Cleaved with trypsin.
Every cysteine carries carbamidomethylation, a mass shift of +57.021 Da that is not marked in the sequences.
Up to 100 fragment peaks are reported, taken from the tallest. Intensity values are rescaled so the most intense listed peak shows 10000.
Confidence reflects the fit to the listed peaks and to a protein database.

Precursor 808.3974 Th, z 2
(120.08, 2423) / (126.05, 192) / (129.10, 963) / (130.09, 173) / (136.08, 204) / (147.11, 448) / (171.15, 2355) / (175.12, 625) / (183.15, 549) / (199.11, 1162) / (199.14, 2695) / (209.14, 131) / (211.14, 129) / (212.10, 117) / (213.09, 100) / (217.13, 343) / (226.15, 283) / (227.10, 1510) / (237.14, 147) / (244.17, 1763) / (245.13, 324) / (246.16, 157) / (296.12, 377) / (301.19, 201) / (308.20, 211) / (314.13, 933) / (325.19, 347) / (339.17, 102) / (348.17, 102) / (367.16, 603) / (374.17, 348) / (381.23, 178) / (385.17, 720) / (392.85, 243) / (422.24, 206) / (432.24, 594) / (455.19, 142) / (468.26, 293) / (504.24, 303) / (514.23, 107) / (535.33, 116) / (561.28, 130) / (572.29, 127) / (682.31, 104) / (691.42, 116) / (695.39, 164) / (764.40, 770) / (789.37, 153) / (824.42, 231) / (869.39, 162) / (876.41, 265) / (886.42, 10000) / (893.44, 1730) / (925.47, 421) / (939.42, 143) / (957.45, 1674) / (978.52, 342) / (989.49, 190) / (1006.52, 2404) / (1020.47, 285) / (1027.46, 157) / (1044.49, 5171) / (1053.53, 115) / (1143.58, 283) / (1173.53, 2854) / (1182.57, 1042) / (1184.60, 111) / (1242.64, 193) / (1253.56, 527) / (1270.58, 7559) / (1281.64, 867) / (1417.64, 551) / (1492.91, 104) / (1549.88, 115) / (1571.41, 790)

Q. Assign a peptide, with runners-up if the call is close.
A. VVFPESAPNNEWAR (0.99)

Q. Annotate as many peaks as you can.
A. y1 (175.12); y2 (246.16); y3 (432.24); y4 (561.28); y6 (789.37); y7 (886.42); y8 (957.45); y9 (1044.49); y10 (1173.53); y11 (1270.58); y12 (1417.64); b2 (199.14); y7-17 (869.39); y9-17 (1027.46); y9-17^2 (514.23); y11-17 (1253.56); a2 (171.15); internal-PE-28 (199.11); internal-PN (212.10); internal-FP-28 (217.13); internal-PE (227.10); internal-FP (245.13); internal-PES-18 (296.12); internal-PES (314.13); internal-FPE (374.17); internal-PESA (385.17); internal-PNNE (455.19); imm. F (120.08)

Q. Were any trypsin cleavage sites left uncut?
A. Missed sites: 0.